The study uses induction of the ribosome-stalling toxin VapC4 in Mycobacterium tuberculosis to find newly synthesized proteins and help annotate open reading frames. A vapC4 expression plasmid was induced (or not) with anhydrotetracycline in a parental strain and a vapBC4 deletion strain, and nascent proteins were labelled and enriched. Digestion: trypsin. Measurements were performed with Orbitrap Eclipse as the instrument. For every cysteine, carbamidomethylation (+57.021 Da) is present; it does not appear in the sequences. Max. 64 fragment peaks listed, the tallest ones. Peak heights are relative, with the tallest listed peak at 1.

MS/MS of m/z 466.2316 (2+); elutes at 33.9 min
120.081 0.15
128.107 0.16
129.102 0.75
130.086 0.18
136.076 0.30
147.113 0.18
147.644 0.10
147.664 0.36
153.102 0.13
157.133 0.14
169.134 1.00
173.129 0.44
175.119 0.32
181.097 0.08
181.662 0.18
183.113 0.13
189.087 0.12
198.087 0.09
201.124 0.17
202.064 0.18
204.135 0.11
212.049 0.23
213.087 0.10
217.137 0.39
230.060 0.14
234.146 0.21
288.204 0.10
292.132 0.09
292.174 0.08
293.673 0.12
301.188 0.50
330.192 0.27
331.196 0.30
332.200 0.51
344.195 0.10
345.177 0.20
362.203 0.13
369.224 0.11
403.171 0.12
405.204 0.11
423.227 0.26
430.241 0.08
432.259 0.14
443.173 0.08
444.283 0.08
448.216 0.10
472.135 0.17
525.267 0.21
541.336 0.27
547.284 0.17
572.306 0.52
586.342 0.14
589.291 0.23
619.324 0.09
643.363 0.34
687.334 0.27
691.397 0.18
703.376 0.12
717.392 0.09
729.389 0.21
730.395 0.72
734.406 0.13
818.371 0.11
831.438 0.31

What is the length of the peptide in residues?
The peptide is 9 residues long.

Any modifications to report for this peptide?
Modifications to report: none.

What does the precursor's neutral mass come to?
By the relation M = (m/z − 1.00728) × 2, M is 930.449 Da.

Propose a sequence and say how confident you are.
#1 LMDPSSPGK (prob. 99%)

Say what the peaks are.
129.102 → y1-H2O
572.306 → y6
301.188 → y3
217.137 → a2
687.334 → y7
130.086 → y1-NH3
147.113 → y1
204.135 → y2
818.371 → y8

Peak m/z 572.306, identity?
Identity of m/z 572.306: y6 - the last 6 residues (PSSPGK), charge 1+.